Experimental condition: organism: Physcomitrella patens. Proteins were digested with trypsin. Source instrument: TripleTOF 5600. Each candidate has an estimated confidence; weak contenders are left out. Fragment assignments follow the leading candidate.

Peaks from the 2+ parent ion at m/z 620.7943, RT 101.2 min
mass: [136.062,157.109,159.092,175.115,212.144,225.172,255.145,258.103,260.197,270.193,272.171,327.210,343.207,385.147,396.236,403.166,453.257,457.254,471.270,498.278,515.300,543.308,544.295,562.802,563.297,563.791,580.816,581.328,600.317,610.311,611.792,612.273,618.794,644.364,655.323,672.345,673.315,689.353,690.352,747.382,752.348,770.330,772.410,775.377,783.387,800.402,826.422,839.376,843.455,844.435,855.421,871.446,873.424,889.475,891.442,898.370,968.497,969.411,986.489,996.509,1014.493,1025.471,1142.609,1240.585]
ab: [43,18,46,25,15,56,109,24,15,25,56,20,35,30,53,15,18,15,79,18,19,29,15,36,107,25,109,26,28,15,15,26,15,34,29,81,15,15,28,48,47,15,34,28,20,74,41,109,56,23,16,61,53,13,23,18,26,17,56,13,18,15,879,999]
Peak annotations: y_1 +R 175.12; y_2 +P 272.17; y_3 +A 343.21; y_4 +Q 471.27; y_5 +E 600.32; y_6 +F 747.38; b_2 +RL 270.19; b_3 +G 327.21; b_6 +S(ph)FE 770.33; b_7 +Q 898.37; b_8 +A 969.41; y_1-H2O 157.11; y_2-NH3 255.15; y_4-H2O 453.26; y_8-H3PO4 873.42; y_9-H3PO4 986.49; b_4-H3PO4 396.24; b_5-H3PO4 543.31; b_6-H3PO4 672.35; b_7-H3PO4 800.40; b_8-H3PO4 871.45; b_9-H3PO4 968.50; parent-H2O++ 611.79; parent-NH3++ 612.27; parent 1240.59
Proposed peptide: RLGS(ph)FEQAPR, secure, 99%
Modified residues: phosphorylation on S4
Formula: C50H82N17O18P
Backbone bonds with an ion: 8 of 9
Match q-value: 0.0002
Neutral mass: 1239.574 Da